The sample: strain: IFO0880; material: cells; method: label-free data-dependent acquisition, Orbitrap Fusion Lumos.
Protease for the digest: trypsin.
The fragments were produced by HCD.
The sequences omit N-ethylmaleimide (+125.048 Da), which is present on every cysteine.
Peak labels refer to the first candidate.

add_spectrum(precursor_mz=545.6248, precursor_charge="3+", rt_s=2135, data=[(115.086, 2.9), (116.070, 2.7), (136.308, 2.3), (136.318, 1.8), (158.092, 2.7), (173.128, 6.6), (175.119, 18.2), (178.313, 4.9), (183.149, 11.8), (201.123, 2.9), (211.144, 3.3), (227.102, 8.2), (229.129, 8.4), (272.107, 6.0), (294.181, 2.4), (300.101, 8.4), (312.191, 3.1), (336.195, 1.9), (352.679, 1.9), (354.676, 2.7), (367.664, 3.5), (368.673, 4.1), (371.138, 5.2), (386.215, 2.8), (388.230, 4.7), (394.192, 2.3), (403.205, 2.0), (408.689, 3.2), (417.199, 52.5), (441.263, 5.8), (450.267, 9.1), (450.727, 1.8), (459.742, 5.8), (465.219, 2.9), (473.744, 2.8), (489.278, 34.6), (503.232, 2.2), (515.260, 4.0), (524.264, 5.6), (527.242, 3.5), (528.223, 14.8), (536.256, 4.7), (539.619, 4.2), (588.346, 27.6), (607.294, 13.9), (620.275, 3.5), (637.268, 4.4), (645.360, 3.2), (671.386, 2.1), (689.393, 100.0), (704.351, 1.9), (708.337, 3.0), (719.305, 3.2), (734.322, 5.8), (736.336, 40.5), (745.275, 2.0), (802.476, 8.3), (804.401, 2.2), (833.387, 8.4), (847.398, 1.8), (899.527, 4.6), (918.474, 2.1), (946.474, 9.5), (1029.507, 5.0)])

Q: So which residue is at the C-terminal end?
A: Arginine (R)

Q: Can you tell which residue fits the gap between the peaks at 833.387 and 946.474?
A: The gap equals 113.087 and corresponds to leucine or isoleucine (L/I), which has a residue mass of 113.084.

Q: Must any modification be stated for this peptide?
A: No reportable modification.

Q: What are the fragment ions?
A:
  158.092 y1-NH3
  173.128 internal TV-CO
  175.119 y1
  183.149 internal PI-CO
  201.123 internal TV
  211.144 internal PI
  227.102 internal EP
  294.181 internal PIT-H2O
  312.191 internal PIT
  336.195 y6-H2O++
  368.673 b7++
  388.230 y3
  408.689 b8-NH3++
  417.199 b8++
  441.263 y8-H2O++
  450.267 y8++
  465.219 b4
  473.744 b9++
  489.278 y4
  515.260 b10-H2O++
  524.264 b10++
  536.256 b5
  539.619 precursor-H2O+++
  588.346 y5
  607.294 b6
  671.386 y6-H2O
  689.393 y6
  708.337 a7
  719.305 b7-NH3
  736.336 b7
  802.476 y7
  833.387 b8
  899.527 y8
  918.474 a9
  946.474 b9
  1029.507 b10-H2O

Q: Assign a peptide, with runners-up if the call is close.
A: VNNHAAEPITVTNVR, probability 0.99

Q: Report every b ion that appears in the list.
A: b4, b5, b6, b7, b8, b9 and b10.

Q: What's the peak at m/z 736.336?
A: Ion b7 is the peak at m/z 736.336: the first 7 residues (VNNHAAE), charge 1+.